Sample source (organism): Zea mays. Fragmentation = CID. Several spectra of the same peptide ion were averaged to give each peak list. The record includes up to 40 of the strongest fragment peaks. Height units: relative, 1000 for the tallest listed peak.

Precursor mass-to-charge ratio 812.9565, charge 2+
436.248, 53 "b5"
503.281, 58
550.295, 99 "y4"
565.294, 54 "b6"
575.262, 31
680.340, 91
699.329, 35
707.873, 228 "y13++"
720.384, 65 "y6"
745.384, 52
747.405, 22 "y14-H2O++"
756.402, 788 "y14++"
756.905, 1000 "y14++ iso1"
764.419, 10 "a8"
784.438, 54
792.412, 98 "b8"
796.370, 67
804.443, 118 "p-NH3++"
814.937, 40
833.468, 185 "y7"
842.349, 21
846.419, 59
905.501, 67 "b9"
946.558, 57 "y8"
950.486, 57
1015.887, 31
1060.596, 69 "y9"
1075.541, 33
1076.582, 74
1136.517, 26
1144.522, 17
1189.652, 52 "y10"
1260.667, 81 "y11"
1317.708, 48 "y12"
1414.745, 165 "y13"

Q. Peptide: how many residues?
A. 15 amino acid residues.

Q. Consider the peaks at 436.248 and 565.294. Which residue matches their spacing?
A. Taking the difference yields 129.046, in agreement with glutamate (E), residue mass 129.043.

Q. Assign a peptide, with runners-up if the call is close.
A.
* LPPGAENILGIFDLR	almost certain

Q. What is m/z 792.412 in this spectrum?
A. m/z 792.412 is assigned as b8, that is, the first 8 residues (LPPGAENI), charge 1+.